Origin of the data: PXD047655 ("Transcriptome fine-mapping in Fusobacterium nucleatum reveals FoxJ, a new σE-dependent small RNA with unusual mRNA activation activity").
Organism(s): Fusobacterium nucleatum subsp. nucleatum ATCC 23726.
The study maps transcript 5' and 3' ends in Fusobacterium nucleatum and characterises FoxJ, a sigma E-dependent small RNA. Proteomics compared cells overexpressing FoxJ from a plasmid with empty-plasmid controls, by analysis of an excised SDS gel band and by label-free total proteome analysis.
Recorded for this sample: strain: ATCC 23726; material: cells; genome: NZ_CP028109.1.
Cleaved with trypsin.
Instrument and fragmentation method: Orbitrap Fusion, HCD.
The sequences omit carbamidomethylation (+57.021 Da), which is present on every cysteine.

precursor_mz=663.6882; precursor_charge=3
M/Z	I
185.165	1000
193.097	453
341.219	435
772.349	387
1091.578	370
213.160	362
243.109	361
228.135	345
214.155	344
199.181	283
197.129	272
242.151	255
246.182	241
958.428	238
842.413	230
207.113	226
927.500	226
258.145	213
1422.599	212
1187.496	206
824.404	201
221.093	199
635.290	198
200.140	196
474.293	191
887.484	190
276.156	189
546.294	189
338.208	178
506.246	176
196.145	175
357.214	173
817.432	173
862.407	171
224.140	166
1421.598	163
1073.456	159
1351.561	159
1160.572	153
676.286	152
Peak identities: b(3) at 243.109; y(2) at 246.182; b(9) at 842.413; b(9)-H2O at 824.404; y(4) at 474.293; y(8) at 887.484; y(3)-H2O at 357.214; y(15)++ at 817.432
Putative peptide: GGQLGDRGTIFDANIVEVK [0.90]
Chemical formula: C86H141N25O29; Theoretical neutral mass: 1988.0327 Da; Error: +5.1 ppm; Intensity explained: 17%; Backbone bonds with an ion: 6 of 18; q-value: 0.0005; From protein: Threonine/alanine tRNA ligase second additional domain protein (HMPREF0397_2077, D5RFU2); Precursor neutral mass: 1988.043 Da; Order taken from the database: G1-Q3, G5-T9, I10-F11, D12-I15, V16-E17, V18-K19